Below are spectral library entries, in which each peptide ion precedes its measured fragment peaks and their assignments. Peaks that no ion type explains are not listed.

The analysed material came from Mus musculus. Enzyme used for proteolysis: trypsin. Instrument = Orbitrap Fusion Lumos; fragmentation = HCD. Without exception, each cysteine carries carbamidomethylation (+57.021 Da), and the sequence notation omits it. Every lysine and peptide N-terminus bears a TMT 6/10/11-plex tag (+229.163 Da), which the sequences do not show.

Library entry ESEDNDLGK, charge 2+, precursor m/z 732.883
#1 1106.552=29.7 = y8
#2 1089.490=12.4 = b8
#3 1032.469=19.7 = b7
#4 1019.520=8.0 = y7
#5 1004.476=3.5 = a7
#6 1001.513=2.1 = y7-H2O
#7 919.385=100.0 = b6
#8 902.359=3.0 = b6-NH3
#9 901.375=1.8 = b6-H2O
#10 890.479=14.0 = y6
#11 872.470=1.9 = y6-H2O
#12 804.357=9.2 = b5
#13 776.366=1.7 = a5
#14 775.452=34.0 = y5
#15 758.426=4.8 = y5-NH3
#16 724.371=9.7 = p-NH3++
#17 723.878=17.3 = p-H2O++
#18 690.315=51.2 = b4
#19 661.409=11.4 = y4
#20 575.288=13.9 = b3
#21 547.293=7.2 = a3
#22 546.382=56.5 = y3
#23 446.245=11.5 = b2
#24 433.298=38.3 = y2
#25 418.251=3.8 = a2
#26 376.276=15.1 = y1
#27 359.213=31.1 = b1
#28 332.108=1.6 = int(SED)
#29 331.218=20.8 = a1
#30 230.170=64.4 = whole tag
Estimated confidence: 0.99

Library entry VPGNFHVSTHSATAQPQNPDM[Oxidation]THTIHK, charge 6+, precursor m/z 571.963
#1 980.550=6.9 = b7
#2 965.574=8.9 = y6
#3 882.957=27.1 = b15++ 13C
#4 882.457=15.3 = b15++
#5 881.482=10.9 = b6
#6 864.525=14.7 = y5
#7 818.426=18.7 = b14++
#8 809.922=24.5 = b14-H2O++ 13C
#9 809.420=19.0 = b14-H2O++
#10 783.409=15.8 = b13++ 13C
#11 782.908=12.9 = b13++
#12 774.404=30.9 = b13-H2O++ 13C
#13 773.902=23.1 = b13-H2O++
#14 744.424=45.8 = b5
#15 732.884=13.4 = b12++ 13C
#16 732.385=13.4 = b12++
#17 727.467=49.6 = y4
#18 723.378=13.3 = b12-H2O++
#19 720.371=19.4 = y10++ 13C
#20 719.870=14.4 = y10++
#21 716.429=8.2 = a5
#22 711.860=9.3 = y10-NH3++ 13C
#23 711.361=7.6 = y10-NH3++
#24 697.366=14.9 = b11++ 13C
#25 696.865=14.4 = b11++
#26 687.867=22.2 = y10-CH4SO++
#27 662.848=69.9 = y9++
#28 653.845=26.5 = y9-H2O++
#29 653.349=11.7 = b10++
#30 644.343=9.5 = b10-H2O++
#31 630.849=51.6 = y9-CH4SO++
#32 626.419=38.6 = y3
#33 614.322=14.8 = y8++
#34 597.356=25.0 = b4
#35 588.974=31.8 = b15+++ 13C
#36 588.640=24.2 = b15+++
#37 584.819=10.4 = b9++
#38 582.323=11.2 = y8-CH4SO++
#39 575.815=16.4 = b9-H2O++
#40 556.808=18.2 = y7++
#41 545.955=27.9 = b14+++
#42 524.809=14.0 = y7-CH4SO++
#43 522.274=33.1 = b13+++
#44 513.335=100.0 = y2
#45 490.780=14.8 = b7++
#46 488.592=21.5 = b12+++
#47 483.290=7.4 = y6++
#48 465.247=31.6 = b11+++ 13C
#49 464.913=22.6 = b11+++
#50 442.235=16.7 = y9+++
#51 441.246=29.9 = b6++
#52 435.902=10.6 = b10+++
#53 432.767=9.1 = y5++
#54 423.761=6.5 = y5-H2O++
#55 376.276=70.2 = y1
#56 340.161=15.1 = int(PQN)
#57 329.239=31.5 = b1
#58 301.244=11.9 = a1
#59 257.171=16.6 = y2++
#60 230.170=38.2 = whole tag
#61 226.118=36.6 = int(QP)
#62 198.124=7.1 = int(QP-CO)
#63 173.092=6.6 = int(AT)
#64 120.081=11.7 = Imm-F
Estimated confidence: 0.99

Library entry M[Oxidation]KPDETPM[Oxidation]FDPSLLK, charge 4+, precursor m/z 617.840
#1 1176.632=6.7 = b6
#2 1112.634=9.9 = b6-CH4SO
#3 1011.586=4.9 = b5-CH4SO
#4 946.542=3.1 = b4
#5 924.949=2.9 = b12-H2O++
#6 882.544=5.0 = b4-CH4SO
#7 842.413=18.1 = b10++ 13C
#8 841.911=10.1 = b10++
#9 810.414=42.3 = y12-H2O++
#10 786.528=75.3 = y5
#11 784.399=4.2 = b9++
#12 768.518=8.1 = y5-H2O
#13 752.900=5.5 = y11-H2O++
#14 734.462=3.3 = b2
#15 711.366=19.5 = b8++ 13C
#16 710.864=17.4 = b8++
#17 701.858=3.2 = b8-H2O++
#18 689.475=45.0 = y4
#19 671.465=8.6 = y4-H2O
#20 670.464=4.6 = b2-CH4SO
#21 646.866=14.7 = y9++
#22 637.347=3.8 = b7++
#23 628.342=3.3 = b7-H2O++
#24 602.444=39.1 = y3
#25 588.820=75.5 = b6++
#26 580.316=20.7 = b6-H2O++ 13C
#27 579.815=19.4 = b6-H2O++
#28 538.297=33.3 = b5++
#29 507.191=16.3 = int(PM[Oxidation]FD)
#30 489.360=100.0 = y2
#31 473.775=22.2 = b4++
#32 410.138=2.8 = int(M[Oxidation]FD)
#33 393.768=7.1 = y5++
#34 377.207=3.0 = b1
#35 376.276=93.8 = y1
#36 367.735=14.7 = b2++
#37 298.176=6.6 = int(PSL)
#38 280.166=7.3 = int(PSL-H2O)
#39 263.103=7.4 = int(FD)
#40 245.095=16.9 = int(PM[Oxidation])
#41 235.108=3.0 = int(FD-CO)
#42 230.170=31.5 = whole tag
#43 185.092=16.0 = int(PS)
#44 167.081=11.5 = int(PS-H2O)
#45 157.097=11.6 = int(PS-CO)
#46 120.081=30.9 = Imm-F
Estimated confidence: 0.99